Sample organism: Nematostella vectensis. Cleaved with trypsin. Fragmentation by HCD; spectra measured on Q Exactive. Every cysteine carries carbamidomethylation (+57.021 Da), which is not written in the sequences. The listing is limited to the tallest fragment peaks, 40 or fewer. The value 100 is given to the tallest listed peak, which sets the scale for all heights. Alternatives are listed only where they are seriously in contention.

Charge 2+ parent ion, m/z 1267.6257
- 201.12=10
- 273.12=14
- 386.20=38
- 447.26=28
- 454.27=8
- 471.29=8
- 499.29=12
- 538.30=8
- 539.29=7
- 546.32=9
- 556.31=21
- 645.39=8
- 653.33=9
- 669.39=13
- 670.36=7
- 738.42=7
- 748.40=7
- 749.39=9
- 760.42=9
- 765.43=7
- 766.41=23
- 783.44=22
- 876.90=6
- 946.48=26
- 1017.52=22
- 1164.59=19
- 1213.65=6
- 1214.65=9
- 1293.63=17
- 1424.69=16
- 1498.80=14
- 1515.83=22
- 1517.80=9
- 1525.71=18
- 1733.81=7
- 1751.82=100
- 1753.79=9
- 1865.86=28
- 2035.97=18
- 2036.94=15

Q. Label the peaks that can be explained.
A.
- 201.12: b2
- 273.12: internal-SGQ
- 386.20: b4
- 447.26: y4
- 471.29: a5
- 499.29: b5
- 538.30: b6-H2O
- 539.29: b6-NH3
- 546.32: y5
- 556.31: b6
- 645.39: y6
- 669.39: b7
- 760.42: y7
- 765.43: b8-H2O
- 766.41: b8-NH3
- 783.44: b8
- 946.48: y9
- 1017.52: y10
- 1164.59: y11
- 1293.63: y12
- 1424.69: y13
- 1525.71: y14
- 1733.81: y16-H2O
- 1751.82: y16
- 1865.86: y17
- 2035.97: y19

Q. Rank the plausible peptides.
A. ISGQIGLNPETMEFAGEDVVTQAK
Confidence in the match: 0.99

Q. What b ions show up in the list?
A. b2, b4, b5, b6, b7 and b8.